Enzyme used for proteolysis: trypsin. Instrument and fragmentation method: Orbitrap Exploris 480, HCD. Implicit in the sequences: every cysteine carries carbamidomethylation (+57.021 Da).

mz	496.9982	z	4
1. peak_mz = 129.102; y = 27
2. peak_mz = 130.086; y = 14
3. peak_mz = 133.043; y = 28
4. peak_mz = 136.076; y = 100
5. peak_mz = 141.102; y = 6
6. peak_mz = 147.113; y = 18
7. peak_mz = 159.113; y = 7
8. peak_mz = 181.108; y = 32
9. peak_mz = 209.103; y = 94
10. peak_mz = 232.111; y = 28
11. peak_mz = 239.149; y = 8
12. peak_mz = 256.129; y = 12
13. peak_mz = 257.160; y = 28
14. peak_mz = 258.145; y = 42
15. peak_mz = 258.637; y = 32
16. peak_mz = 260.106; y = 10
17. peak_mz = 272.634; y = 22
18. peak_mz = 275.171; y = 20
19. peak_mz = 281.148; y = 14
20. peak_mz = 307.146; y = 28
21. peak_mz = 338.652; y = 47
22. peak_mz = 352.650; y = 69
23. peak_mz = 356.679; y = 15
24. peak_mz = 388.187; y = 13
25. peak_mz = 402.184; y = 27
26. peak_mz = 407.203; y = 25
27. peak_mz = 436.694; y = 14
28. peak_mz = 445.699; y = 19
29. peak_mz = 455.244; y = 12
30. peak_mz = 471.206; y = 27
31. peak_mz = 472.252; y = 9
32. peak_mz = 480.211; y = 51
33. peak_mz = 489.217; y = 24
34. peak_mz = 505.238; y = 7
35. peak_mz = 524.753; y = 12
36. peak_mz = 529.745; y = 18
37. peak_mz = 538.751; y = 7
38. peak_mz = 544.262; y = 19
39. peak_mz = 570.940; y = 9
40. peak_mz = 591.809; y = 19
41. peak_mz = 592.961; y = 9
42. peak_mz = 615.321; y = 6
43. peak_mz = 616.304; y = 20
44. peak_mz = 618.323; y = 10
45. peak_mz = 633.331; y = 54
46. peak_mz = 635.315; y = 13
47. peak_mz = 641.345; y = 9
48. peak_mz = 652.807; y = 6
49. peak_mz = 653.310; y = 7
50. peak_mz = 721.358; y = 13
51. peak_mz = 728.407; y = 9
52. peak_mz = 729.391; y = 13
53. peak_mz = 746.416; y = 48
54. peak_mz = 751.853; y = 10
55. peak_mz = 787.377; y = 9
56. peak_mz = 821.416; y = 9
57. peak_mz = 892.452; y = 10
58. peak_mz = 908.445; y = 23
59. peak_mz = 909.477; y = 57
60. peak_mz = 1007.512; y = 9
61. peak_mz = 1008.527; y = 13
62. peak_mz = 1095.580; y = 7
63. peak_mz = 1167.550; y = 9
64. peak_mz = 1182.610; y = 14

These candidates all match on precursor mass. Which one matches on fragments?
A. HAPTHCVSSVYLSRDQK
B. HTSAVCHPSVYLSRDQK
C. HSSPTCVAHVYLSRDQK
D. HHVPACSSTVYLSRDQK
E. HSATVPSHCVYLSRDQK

Pick A, HAPTHCVSSVYLSRDQK. A count of matched b and y ions gives 22 for A, 12 for B, 10 for C, 10 for D and 11 for E.

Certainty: very strong, 99%
Fragment ions:
y1-H2O: 129.102
y1-NH3: 130.086
Imm-C(cam): 133.043
Imm-Y: 136.076
y1: 147.113
a2: 181.108
b2: 209.103
internal CV-CO: 232.111
y2-H2O: 257.160
y2-NH3: 258.145
internal CV: 260.106
b5++: 272.634
y2: 275.171
b6++: 352.650
b7++: 402.184
b4: 407.203
b8-H2O++: 436.694
b8++: 445.699
y7++: 455.244
internal LSRD: 472.252
b9-H2O++: 480.211
b9++: 489.217
b10-H2O++: 529.745
b10++: 538.751
b5: 544.262
b15+++: 570.940
y10++: 591.809
y15+++: 592.961
y5-H2O: 615.321
y5-NH3: 616.304
y5: 633.331
y11++: 641.345
y12++: 721.358
y6-H2O: 728.407
y6-NH3: 729.391
y6: 746.416
y7-NH3: 892.452
y7: 909.477
y9: 1095.580
y10: 1182.610